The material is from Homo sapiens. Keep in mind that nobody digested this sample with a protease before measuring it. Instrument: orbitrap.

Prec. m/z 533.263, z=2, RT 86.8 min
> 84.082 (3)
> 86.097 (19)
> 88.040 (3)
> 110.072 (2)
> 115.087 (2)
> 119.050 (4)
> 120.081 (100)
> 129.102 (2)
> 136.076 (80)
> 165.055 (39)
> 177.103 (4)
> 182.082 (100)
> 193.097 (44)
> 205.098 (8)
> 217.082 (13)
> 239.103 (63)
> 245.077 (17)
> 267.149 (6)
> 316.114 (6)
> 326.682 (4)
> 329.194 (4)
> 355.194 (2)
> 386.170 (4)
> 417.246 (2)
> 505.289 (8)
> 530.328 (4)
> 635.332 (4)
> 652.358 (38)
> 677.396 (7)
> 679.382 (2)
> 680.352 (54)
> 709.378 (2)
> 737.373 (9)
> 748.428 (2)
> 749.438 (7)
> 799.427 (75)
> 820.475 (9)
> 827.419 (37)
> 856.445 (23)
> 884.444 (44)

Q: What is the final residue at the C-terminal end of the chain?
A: That is tyrosine (Y).

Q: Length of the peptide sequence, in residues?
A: 9 residues.

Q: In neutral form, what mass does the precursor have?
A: The calculation (m/z − 1.00728) × 2 returns 1064.511 Da.

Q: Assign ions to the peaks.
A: 182.082: y1, 239.103: y2, 386.170: y3, 329.194: b3, 680.352: b6, 827.419: b7, 884.444: b8, 652.358: a6, 799.427: a7, 856.445: a8, 177.103: internal GF-CO, 205.098: internal GF, 120.081: imm F, 136.076: imm Y

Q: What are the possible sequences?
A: ATRGFFFGY (99%)
Probably co-isolated: DEAAFLERL, 2+, precursor 532.28. Ions: 245.077: b2, 316.114: b3, 417.246: y3, 530.328: y4, 677.396: y5